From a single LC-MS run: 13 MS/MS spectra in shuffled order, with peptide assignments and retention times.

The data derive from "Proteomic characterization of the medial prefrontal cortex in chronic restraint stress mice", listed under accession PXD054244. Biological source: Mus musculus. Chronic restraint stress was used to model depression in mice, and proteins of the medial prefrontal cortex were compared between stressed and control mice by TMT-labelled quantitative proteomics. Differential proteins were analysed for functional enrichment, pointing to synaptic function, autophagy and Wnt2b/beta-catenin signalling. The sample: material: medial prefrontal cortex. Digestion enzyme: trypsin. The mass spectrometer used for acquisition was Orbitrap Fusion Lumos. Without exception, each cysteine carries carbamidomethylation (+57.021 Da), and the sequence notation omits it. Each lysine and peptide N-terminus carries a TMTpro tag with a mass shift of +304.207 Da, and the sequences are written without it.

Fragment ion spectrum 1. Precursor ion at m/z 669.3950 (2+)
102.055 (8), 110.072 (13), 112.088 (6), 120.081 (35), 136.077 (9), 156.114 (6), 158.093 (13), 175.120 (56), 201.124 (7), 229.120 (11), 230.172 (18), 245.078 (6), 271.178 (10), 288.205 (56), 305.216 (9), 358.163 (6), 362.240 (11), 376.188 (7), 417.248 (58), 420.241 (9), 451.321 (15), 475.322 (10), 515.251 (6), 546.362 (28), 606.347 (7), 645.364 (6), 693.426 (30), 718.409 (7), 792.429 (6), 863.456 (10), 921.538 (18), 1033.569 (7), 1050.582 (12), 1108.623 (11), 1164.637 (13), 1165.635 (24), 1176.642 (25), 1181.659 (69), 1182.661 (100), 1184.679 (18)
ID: GLAFLDELR
Estimated probability: 99%
Other contenders: none in contention
Annotated peaks: 175.120: y1 +R, 288.205: y2 +L, 417.248: y3 +E, 645.364: y5 +LD, 792.429: y6 +F, 863.456: y7 +A, 362.240: b1 +G, 475.322: b2 +L, 546.362: b3 +A, 693.426: b4 +F, 921.538: b6 +LD, 1050.582: b7 +E, 158.093: y1-NH3, 271.178: y2-NH3, 515.251: y4-NH3, 201.124: LD-CO internal, 229.120: LD internal, 245.078: DE internal, 358.163: LDE internal, 376.188: FLD internal, 102.055: imm. E, 112.088: imm. R-NH3, 120.081: imm. F, 305.216: intact tag
Recorded at 53.3 min

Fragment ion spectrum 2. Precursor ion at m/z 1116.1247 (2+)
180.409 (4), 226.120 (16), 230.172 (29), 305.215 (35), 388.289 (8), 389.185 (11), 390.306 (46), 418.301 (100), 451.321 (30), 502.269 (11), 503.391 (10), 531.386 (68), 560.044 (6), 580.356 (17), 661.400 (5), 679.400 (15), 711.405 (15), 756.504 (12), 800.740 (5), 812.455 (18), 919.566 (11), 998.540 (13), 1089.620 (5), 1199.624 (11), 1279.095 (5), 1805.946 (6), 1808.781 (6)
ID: ILPQYLSNWTMEK
Estimated probability: 99%
Other contenders: none in contention
Annotated peaks: 451.321: y1 +K, 580.356: y2 +E, 711.405: y3 +M, 812.455: y4 +T, 998.540: y5 +W, 1199.624: y7 +SN, 418.301: b1 +I, 531.386: b2 +L, 756.504: b4 +PQ, 919.566: b5 +Y, 390.306: a1, 503.391: a2, 226.120: PQ internal, 389.185: PQY internal, 502.269: LPQY internal, 305.215: intact tag
Recorded at 56.4 min

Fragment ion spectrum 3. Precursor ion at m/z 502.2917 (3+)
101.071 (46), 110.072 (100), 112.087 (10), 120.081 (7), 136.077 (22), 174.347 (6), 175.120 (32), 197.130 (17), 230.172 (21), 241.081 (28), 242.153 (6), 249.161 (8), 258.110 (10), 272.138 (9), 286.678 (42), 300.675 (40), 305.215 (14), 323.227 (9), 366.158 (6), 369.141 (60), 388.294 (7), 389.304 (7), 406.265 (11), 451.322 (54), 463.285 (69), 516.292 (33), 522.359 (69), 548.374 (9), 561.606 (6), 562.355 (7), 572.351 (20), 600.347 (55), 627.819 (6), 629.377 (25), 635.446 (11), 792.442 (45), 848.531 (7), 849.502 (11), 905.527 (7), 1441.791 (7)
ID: TGHIYLGAVNR
Estimated probability: 99%
Other contenders: none in contention
Annotated peaks: 175.120: y1 +R, 516.292: y5, 629.377: y6 +L, 792.442: y7 +Y, 905.527: y8 +I, 406.265: b1 +T, 463.285: b2 +G, 600.347: b3 +H, 300.675: b3^2+, 272.138: y2-NH3, 572.351: a3, 242.153: LGA internal, 110.072: imm. H, 112.087: imm. R-NH3, 136.077: imm. Y, 305.215: intact tag
Recorded at 27.3 min

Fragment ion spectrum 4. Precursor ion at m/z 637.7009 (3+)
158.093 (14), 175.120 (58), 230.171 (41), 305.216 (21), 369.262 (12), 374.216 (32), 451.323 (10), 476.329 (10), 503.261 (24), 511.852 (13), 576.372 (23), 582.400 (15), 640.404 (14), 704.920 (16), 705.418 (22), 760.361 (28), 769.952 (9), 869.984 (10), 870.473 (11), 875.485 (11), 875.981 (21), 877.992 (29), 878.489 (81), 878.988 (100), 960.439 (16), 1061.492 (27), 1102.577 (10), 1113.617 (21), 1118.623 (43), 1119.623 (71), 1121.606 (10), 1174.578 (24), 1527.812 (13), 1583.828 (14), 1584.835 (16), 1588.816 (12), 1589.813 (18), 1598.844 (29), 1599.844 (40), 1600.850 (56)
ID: KITAEQEEAQR
Estimated probability: 99%
Other contenders: none in contention
Annotated peaks: 175.120: y1 +R, 374.216: y3 +AQ, 503.261: y4 +E, 760.361: y6 +QE, 960.439: y8 +AE, 1061.492: y9 +T, 1174.578: y10 +I, 369.262: b1^2+ +K, 476.329: b3^2+ +IT, 511.852: b4^2+ +A, 576.372: b5^2+ +E, 640.404: b6^2+ +Q, 704.920: b7^2+ +E, 158.093: y1-NH3, 305.216: intact tag, 705.418: b7^2+ 13C
Recorded at 22.7 min

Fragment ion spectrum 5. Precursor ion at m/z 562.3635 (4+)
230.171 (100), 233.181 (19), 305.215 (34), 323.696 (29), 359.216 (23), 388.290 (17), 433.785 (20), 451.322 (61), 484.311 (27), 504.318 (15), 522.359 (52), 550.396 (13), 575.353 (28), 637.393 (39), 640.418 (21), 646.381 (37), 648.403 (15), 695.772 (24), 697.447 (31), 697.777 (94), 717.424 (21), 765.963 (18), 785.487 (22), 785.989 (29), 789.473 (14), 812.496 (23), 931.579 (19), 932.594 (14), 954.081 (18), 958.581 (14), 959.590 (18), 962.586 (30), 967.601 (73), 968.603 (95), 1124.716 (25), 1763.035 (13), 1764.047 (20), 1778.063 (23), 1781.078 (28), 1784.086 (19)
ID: KETPLKDAK
Estimated probability: 99%
Other contenders: none in contention
Annotated peaks: 451.322: y1 +K, 522.359: y2 +A, 637.393: y3 +D, 640.418: y6^2+ +PLK, 433.785: b2^2+ +KE, 484.311: b3^2+ +T, 305.215: intact tag
Recorded at 25.4 min

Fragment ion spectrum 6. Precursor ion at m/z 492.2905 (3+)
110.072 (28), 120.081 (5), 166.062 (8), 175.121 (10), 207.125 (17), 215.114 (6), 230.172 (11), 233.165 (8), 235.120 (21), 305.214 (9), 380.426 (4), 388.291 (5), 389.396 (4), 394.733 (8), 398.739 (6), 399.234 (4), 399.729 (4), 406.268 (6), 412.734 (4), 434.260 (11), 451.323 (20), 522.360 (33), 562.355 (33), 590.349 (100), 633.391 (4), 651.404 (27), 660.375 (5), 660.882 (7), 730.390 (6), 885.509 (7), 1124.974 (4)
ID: EGVPHEAK
Estimated probability: 99%
Other contenders: none in contention
Annotated peaks: 451.323: y1 +K, 522.360: y2 +A, 651.404: y3 +E, 394.733: y4^2+ +H, 885.509: y5 +P, 434.260: b1 +E, 590.349: b3 +GV, 412.734: b5^2+ +PH, 633.391: y3-H2O, 406.268: a1, 562.355: a3, 207.125: PH-CO internal, 235.120: PH internal, 110.072: imm. H, 305.214: intact tag
Recorded at 21.3 min

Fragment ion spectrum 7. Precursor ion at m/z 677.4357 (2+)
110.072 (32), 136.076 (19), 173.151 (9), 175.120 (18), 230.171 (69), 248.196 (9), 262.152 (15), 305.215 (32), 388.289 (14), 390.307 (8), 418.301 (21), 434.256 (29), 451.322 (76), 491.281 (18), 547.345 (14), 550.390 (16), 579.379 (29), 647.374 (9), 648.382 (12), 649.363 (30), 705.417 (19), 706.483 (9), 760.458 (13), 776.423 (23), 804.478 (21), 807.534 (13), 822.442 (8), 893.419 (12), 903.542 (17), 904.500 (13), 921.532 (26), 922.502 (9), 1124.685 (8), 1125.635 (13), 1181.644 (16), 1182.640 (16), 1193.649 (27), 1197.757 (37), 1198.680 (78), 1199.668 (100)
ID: LETGVVK
Estimated probability: 99%
Other contenders: none in contention
Annotated peaks: 451.322: y1 +K, 550.390: y2 +V, 706.483: y4 +GV, 807.534: y5 +T, 418.301: b1 +L, 547.345: b2 +E, 648.382: b3 +T, 705.417: b4 +G, 804.478: b5 +V, 903.542: b6 +V, 390.307: a1, 305.215: intact tag
Recorded at 32.6 min

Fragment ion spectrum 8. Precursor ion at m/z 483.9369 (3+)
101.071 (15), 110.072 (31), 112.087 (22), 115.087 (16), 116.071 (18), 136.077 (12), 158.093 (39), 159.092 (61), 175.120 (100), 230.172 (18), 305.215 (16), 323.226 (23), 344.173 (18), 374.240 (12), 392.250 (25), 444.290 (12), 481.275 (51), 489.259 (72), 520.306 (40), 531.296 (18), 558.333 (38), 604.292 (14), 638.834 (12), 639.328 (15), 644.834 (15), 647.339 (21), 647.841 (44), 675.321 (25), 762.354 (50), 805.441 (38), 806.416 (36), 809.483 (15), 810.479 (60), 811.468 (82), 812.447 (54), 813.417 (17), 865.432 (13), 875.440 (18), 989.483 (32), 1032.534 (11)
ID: RNLSADQWR
Estimated probability: 99%
Other contenders: none in contention
Annotated peaks: 175.120: y1 +R, 489.259: y3 +QW, 604.292: y4 +D, 675.321: y5 +A, 762.354: y6 +S, 875.440: y7 +L, 989.483: y8 +N, 481.275: b6^2+, 158.093: y1-NH3, 344.173: y2-NH3, 558.333: b2-NH3, 101.071: imm. Q, 112.087: imm. R-NH3, 159.092: imm. W, 305.215: intact tag
Recorded at 24.3 min

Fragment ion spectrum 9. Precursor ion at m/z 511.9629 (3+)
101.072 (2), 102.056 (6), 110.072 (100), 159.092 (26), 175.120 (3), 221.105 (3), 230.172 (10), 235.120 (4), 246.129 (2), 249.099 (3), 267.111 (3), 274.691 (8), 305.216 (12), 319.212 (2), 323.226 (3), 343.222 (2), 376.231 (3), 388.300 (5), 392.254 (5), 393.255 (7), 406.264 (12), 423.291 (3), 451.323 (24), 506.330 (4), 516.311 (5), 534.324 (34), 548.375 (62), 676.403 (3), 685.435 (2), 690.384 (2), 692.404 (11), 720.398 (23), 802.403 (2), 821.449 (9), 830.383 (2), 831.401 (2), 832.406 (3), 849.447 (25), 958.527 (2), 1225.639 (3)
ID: TQWEHPK
Estimated probability: 99%
Other contenders: none in contention
Annotated peaks: 451.323: y1 +K, 548.375: y2 +P, 274.691: y2^2+, 685.435: y3 +H, 343.222: y3^2+, 406.264: b1 +T, 534.324: b2 +Q, 720.398: b3 +W, 849.447: b4 +E, 516.311: b2-H2O, 506.330: a2, 692.404: a3, 821.449: a4, 235.120: HP internal, 249.099: EH-H2O internal, 267.111: EH internal, 101.072: imm. Q, 102.056: imm. E, 110.072: imm. H, 159.092: imm. W, 305.216: intact tag
Recorded at 24.4 min

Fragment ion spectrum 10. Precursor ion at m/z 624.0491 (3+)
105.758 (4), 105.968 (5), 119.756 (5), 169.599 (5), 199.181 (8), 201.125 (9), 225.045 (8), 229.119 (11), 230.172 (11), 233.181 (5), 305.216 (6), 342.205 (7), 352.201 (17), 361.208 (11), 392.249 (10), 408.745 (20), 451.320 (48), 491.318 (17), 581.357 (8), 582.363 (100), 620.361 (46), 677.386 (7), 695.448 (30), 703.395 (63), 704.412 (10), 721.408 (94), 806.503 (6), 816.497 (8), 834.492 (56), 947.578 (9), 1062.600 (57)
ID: SVETLLDLIMK
Estimated probability: 99%
Other contenders: none in contention
Annotated peaks: 451.320: y1 +K, 582.363: y2 +M, 695.448: y3 +I, 392.249: b1 +S, 491.318: b2 +V, 620.361: b3 +E, 721.408: b4 +T, 834.492: b5 +L, 947.578: b6 +L, 1062.600: b7 +D, 703.395: b4-H2O, 806.503: a5, 201.125: VE-CO internal, 229.119: VE internal, 342.205: LLD internal, 305.216: intact tag
Recorded at 60.8 min

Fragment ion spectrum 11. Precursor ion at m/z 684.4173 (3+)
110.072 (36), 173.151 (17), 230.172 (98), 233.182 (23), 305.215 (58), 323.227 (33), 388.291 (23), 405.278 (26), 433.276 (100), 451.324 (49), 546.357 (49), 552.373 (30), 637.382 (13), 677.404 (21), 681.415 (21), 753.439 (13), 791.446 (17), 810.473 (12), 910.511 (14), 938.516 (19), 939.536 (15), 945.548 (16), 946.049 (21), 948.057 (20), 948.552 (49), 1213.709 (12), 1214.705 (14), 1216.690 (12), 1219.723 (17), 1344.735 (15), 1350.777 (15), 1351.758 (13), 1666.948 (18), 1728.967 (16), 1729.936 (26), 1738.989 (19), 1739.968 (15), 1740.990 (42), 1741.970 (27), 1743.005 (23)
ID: QIMGGFKETK
Estimated probability: 90%
Other contenders: none in contention
Annotated peaks: 451.324: y1 +K, 552.373: y2 +T, 681.415: y3 +E, 753.439: y8^2+, 433.276: b1 +Q, 546.357: b2 +I, 677.404: b3 +M, 791.446: b5 +GG, 938.516: b6 +F, 405.278: a1, 810.473: FKET internal, 305.215: intact tag
Recorded at 34.2 min

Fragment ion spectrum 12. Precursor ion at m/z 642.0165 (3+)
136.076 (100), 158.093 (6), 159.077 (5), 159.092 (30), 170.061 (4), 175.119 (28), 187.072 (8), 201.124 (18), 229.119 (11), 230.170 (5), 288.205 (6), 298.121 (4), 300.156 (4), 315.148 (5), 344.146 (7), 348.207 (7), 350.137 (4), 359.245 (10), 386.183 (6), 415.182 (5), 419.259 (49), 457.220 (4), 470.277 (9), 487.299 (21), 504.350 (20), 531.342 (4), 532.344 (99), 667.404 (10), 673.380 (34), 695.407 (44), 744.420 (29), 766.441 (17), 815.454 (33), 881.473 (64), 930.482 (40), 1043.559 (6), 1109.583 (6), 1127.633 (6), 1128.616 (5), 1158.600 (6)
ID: NLYADIDAAWQALR
Estimated probability: 99%
Other contenders: none in contention
Annotated peaks: 175.119: y1 +R, 288.205: y2 +L, 359.245: y3 +A, 487.299: y4 +Q, 673.380: y5 +W, 744.420: y6 +A, 815.454: y7 +A, 930.482: y8 +D, 1043.559: y9 +I, 1158.600: y10 +D, 419.259: b1 +N, 532.344: b2 +L, 695.407: b3 +Y, 766.441: b4 +A, 881.473: b5 +D, 1109.583: b7 +ID, 158.093: y1-NH3, 470.277: y4-NH3, 504.350: a2, 159.077: AD-CO internal, 187.072: AD internal, 201.124: DI-CO internal, 229.119: DI internal, 300.156: ADI internal, 315.148: WQ internal, 344.146: DID internal, 350.137: YAD internal, 386.183: AWQ internal, 415.182: ADID internal, 457.220: AAWQ internal, 136.076: imm. Y, 159.092: imm. W
Recorded at 59.5 min

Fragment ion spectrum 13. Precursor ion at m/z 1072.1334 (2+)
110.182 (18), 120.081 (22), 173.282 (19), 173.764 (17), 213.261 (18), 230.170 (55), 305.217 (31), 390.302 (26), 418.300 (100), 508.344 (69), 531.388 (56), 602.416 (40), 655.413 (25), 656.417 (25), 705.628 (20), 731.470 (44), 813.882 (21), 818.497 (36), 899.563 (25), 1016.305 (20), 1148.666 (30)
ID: LLAESVTEVEIFGK
Estimated probability: 99%
Other contenders: none in contention
Annotated peaks: 508.344: y2 +GK, 655.413: y3 +F, 418.300: b1 +L, 531.388: b2 +L, 602.416: b3 +A, 731.470: b4 +E, 818.497: b5 +S, 899.563: b6-H2O, 390.302: a1, 120.081: imm. F, 305.217: intact tag
Recorded at 58.2 min